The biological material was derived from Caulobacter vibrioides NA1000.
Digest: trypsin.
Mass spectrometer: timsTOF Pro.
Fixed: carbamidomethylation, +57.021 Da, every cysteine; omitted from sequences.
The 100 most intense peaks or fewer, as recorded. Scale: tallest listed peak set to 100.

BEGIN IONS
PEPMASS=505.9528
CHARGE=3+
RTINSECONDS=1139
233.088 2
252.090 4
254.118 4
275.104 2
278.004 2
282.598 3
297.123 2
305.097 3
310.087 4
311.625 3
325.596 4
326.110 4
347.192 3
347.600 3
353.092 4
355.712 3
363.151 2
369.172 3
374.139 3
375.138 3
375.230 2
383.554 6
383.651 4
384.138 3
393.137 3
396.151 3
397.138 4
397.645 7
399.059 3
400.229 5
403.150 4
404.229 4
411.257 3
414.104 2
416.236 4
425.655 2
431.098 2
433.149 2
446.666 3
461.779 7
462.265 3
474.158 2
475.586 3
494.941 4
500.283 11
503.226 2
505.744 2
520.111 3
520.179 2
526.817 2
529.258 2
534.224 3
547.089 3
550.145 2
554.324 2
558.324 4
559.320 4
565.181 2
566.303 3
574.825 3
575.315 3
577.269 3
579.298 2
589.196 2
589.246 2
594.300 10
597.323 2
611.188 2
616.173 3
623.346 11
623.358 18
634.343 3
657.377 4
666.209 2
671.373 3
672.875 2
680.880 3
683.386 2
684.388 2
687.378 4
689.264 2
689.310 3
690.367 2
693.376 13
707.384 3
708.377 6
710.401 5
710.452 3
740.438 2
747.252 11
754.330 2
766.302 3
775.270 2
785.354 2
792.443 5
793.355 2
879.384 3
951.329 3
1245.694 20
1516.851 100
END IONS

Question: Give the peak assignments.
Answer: 347.192 y6-NH3++, 355.712 y6++, 383.554 y10+++, 400.229 y3, 461.779 y8++, 500.283 prec-NH3+++, 566.303 a5, 574.825 y10++, 577.269 b5-NH3, 594.300 b5, 623.358 y11++, 671.373 b12++, 690.367 b6-NH3, 693.376 y6-NH3, 707.384 b6, 710.401 y6, 792.443 y7-NH3, 1245.694 y11

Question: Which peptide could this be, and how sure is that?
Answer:
1. NRPPEIVPGRPQR [0.99]